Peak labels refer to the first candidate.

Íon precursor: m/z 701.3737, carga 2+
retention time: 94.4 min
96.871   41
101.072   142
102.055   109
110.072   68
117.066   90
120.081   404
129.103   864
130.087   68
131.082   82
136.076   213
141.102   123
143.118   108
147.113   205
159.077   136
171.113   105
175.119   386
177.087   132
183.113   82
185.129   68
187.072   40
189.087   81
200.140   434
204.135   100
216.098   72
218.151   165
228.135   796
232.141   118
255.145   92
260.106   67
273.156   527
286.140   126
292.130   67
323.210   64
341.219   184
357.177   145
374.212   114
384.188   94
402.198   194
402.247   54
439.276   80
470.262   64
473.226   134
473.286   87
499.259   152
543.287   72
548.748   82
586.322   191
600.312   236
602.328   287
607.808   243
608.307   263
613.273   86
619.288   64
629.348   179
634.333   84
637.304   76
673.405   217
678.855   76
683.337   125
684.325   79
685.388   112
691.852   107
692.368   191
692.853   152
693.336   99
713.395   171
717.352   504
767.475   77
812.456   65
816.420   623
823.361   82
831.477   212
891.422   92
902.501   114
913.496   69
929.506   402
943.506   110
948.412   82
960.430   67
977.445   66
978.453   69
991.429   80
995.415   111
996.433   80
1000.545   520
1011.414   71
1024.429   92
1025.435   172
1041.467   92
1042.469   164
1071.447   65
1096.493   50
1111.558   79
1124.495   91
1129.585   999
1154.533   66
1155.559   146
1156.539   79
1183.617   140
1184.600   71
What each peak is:
175.119,y1+
374.212,y3+
473.286,y4+
602.328,y5+
717.352,y6+
816.420,y7+
929.506,y8+
1000.545,y9+
1129.585,y10+
629.348,y11++
273.156,b2+
402.198,b3+
586.322,b5+
685.388,b6+
255.145,b2-H2O+
384.188,b3-H2O+
117.066,a1+
692.368,precursor-H2O++
692.853,precursor-NH3++
101.072,Imm-Q
102.055,Imm-E
Peptide call: [Carbamidomethyl]-SKEALVDEVAQR
Certainty: 0.75
Alternatives: SK[Carbamidomethyl]EALVDEVAQR (0.10); none of these (0.15)
Precursor neutral mass: 1400.733 Da

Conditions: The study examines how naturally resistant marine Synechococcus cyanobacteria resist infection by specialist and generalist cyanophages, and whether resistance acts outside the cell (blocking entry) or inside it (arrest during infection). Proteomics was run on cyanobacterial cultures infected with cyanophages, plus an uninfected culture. Recorded for this sample: organism: Synechococcus; treatment: cyanophage infection. Digestion enzyme: trypsin. The instrument was Q Exactive, and the fragmentation method was HCD.